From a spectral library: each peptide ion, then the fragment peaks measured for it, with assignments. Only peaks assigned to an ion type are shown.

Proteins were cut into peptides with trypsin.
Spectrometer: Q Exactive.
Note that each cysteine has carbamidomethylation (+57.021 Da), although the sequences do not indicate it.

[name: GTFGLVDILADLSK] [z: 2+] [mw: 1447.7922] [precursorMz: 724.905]
m/e,I(rel) [%],ion
120.081,100.0,immonium F
129.102,10.9,y1-H2O
147.113,6.7,y1
201.124,6.3,internal LS
234.145,8.7,y2
288.133,17.3,b3-H2O
318.181,5.7,internal FGL
347.229,7.3,y3
363.164,5.8,b4
448.255,6.0,a5
458.238,18.7,b5-H2O
462.255,18.4,y4
476.248,6.0,b5
533.290,16.5,y5
646.378,8.6,y6
759.458,8.0,y7
874.484,48.3,y8
973.557,35.5,y9
1086.646,7.2,y10
1143.653,24.5,y11
Match probability: 99%

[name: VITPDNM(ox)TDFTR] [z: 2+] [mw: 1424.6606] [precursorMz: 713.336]
m/e,I(rel) [%],ion
158.092,10.1,y1-NH3
175.119,72.8,y1
185.165,100.0,a2
213.087,17.5,internal PD
213.160,98.3,b2
423.233,33.9,y3
556.737,46.0,y9++
607.256,18.2,y10++
639.307,14.9,y5
900.398,31.6,y7
1015.417,18.0,y8
1048.473,72.5,y9-CH4SO
1112.469,61.0,y9
1149.522,15.0,y10-CH4SO
1213.514,17.0,y10
Match probability: 99%